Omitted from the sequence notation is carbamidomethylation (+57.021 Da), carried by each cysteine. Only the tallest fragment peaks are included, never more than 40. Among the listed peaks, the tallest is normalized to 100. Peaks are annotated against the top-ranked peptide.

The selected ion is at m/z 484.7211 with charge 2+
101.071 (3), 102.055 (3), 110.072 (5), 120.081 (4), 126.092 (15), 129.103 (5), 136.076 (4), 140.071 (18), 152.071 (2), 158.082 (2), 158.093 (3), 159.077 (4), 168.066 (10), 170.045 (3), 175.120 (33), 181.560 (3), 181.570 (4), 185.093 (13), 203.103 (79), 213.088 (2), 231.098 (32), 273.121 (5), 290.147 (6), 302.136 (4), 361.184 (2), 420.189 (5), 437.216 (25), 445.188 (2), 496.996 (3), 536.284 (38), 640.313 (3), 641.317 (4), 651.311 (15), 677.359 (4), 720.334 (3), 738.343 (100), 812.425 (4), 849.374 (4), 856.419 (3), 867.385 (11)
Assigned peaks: imm E = 102.06, imm F = 120.08, y1-NH3 = 158.09, y1 = 175.12, a2 = 203.10, b2-H2O = 213.09, b2 = 231.10, y2-NH3 = 273.12, y2 = 290.15, int(SDV) = 302.14, y3-NH3 = 420.19, y3 = 437.22, y4 = 536.28, y5 = 651.31, y6-H2O = 720.33, y6 = 738.34, y7-H2O = 849.37, y7 = 867.39
Putative peptide: TESDVFDR
Conf.: 99%
Calculated monoisotopic mass: 967.4247 Da; Bonds covered: 7 of 7; Protein match: EH domain-containing and endocytosis protein 1 (EDE1, P34216); Neutral mass: 967.428 Da; Residues whose order the peaks leave open: none

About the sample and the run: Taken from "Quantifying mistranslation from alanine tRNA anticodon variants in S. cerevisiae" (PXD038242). The origin of the sample is Saccharomyces cerevisiae. Experimental condition: material: cells; medium: medium lacking leucine and uracil. The proteins had been digested by trypsin. Acquisition: HCD on Orbitrap Eclipse.